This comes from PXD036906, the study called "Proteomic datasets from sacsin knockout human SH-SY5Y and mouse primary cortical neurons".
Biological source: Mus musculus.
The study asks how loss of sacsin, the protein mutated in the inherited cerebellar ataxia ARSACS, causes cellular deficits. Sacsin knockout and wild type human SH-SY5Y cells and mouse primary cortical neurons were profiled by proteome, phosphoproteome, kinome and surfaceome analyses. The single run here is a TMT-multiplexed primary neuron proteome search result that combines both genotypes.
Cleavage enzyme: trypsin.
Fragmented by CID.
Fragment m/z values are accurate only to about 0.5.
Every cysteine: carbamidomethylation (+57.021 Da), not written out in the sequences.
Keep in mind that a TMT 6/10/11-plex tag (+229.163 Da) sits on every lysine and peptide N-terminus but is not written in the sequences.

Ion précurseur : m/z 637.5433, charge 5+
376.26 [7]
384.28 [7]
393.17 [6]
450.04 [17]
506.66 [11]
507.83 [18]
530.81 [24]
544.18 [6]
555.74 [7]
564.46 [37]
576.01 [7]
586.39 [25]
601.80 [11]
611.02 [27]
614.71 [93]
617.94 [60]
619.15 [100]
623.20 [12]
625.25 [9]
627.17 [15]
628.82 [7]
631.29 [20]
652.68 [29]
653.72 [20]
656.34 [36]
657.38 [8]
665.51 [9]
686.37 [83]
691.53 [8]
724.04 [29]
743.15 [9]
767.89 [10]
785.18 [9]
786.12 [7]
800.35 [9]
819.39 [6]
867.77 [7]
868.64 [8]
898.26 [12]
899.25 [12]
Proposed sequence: AAVGVTGNDITTPPNKEPPPS(+79.97)PEK
Match confidence: 0.95
Modifications: phosphorylation on S21
Chemical formula: C129[13C]12H231N31[15N]3O46P
Calculated mass: 3182.6833 Da
Precursor mass error: -1.0 ppm
Backbone bonds with an ion: 9 of 23
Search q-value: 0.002
Neutral mass: 3182.680 Da
Annotation: y1 at 376.26; y7(2+) at 530.81; b11(2+) at 614.71; precursor-H3PO4(5+) at 617.94; y12(3+) at 619.15; b5 at 627.17; y13(3+) at 652.68; b12-H2O(2+) at 656.34; b12(2+) at 665.51; y14(3+) at 686.37; y15(3+) at 724.04; b7 at 785.18; y17(3+) at 800.35; b8 at 899.25